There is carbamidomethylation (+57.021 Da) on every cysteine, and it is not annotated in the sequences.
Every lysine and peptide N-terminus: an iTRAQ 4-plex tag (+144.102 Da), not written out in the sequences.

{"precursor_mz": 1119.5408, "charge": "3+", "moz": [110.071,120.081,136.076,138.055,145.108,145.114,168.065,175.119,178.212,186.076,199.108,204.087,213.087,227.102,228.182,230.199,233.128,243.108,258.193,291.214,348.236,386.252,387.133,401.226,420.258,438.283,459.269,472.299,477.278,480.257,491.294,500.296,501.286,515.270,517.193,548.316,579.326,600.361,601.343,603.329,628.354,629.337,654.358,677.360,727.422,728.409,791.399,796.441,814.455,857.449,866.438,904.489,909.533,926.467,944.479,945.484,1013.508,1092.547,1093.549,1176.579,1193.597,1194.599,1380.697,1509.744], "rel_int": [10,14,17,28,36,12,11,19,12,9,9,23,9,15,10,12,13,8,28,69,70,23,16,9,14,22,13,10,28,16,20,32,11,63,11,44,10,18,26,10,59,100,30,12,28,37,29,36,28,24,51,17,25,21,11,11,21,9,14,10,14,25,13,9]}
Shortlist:
1) QGANIVSLPECFNSPYGTTYFPDYAEK | 90%
Molecular formula: C147[13C]6H222N34[15N]2O47S
Calculated mass: 3355.5951 Da
Mass error: +1.6 ppm
Backbone bonds with an ion: 12 of 26
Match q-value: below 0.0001
Protein: Omega-amidase NIT2 (Nit2, Q9JHW2)
Measured neutral mass: 3355.601 Da
Ion assignments:
* 291.214 = y1
* 420.258 = y2
* 491.294 = y3
* 654.358 = y4
* 866.438 = y6
* 1013.508 = y7
* 1176.579 = y8
* 401.226 = b3
* 515.270 = b4
* 628.354 = b5
* 727.422 = b6
* 814.455 = b7
* 796.441 = b7-H2O
* 909.533 = b8-H2O
* 600.361 = a5
* 243.108 = int. GAN
* 387.133 = int. PEC
* 120.081 = Imm-F
* 136.076 = Imm-Y
* 145.108 = cleaved tag

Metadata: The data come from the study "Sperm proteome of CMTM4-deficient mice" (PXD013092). The origin of the sample is Mus musculus. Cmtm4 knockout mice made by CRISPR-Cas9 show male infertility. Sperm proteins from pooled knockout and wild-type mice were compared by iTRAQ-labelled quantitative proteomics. Recorded for this sample: material: sperm; itraq mix: Cmtm4 knockout and wild type. The peptides come from proteins digested with trypsin. The instrument was Q Exactive.